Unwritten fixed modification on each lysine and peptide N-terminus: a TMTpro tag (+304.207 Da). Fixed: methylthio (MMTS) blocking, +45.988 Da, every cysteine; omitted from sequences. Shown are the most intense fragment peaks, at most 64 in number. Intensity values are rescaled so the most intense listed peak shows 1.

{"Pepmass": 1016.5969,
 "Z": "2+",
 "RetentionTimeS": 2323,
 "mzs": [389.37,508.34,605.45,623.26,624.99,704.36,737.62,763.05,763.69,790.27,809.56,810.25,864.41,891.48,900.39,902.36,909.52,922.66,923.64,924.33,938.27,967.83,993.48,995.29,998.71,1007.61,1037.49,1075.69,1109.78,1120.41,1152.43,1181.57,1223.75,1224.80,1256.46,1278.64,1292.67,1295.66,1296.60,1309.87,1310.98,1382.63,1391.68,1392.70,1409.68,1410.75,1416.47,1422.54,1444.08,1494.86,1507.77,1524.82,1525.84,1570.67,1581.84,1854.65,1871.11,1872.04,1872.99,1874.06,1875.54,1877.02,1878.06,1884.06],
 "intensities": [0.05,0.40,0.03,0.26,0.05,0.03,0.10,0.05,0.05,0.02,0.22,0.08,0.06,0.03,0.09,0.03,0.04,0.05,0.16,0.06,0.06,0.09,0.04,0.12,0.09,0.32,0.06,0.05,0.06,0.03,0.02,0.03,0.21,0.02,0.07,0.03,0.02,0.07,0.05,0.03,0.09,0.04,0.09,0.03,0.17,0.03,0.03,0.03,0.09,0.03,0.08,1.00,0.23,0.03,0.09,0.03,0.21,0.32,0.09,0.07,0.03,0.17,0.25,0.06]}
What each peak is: 508.34 [y2 +GK]; 623.26 [y3 +D]; 809.56 [y5 +SV]; 995.29 [y7 +SV]; 1109.78 [y8 +N]; 1295.66 [y10 +GE]; 737.62 [b1 +K]; 923.64 [b3 +GE]; 1037.49 [b4 +N]; 1223.75 [b6 +SV]; 1310.98 [b7 +S]; 1409.68 [b8 +V]; 1524.82 [b9 +D]; 1581.84 [b10 +G]; 605.45 [y3-H2O]; 704.36 [y4-H2O]; 891.48 [y6-NH3]; 1278.64 [y10-NH3]; 1292.67 [b7-H2O]; 1391.68 [b8-H2O]; 1507.77 [b9-NH3]; 1007.61 [parent-H2O++]; 1224.80 [b6 isotope]; 1296.60 [y10 isotope]; 1410.75 [b8 isotope]; 1525.84 [b9 isotope]
Suggested sequence: KGENSVSVDGK
Confidence: secure
PTMs: only the fixed ones | Formula: C69[13C]21H153N17[15N]6O28 | Calculated mass: 2031.1782 Da | Precursor error: +0.5 ppm | Matched intensity: 60% | Bonds covered: 8 of 10 | Taxon: Homo sapiens | Precursor neutral mass: 2031.179 Da | Order taken from the database: G2-E3, S5-V6

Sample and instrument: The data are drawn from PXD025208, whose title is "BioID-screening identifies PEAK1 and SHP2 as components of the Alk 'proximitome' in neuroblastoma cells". The biological source of the sample is Homo sapiens. The study used BioID proximity labelling to identify proteins near the receptor tyrosine kinase ALK in neuroblastoma cells. Cells expressing inducible ALK-BirA* fusions were stimulated with ALKAL ligands with or without the ALK inhibitor lorlatinib. Biotinylated proteins were pulled down and quantified by TMT multiplexing. Experimental condition: strain: neuroblastoma cell line expressing inducible ALK-BirA*; material: cells; extract: streptavidin pull-down of biotinylated proteins. Protease for the digest: trypsin. Tandem mass spectra were obtained on Orbitrap Fusion Lumos by means of CID fragmentation. Low-resolution MS/MS; allow 0.5 m/z on fragment masses.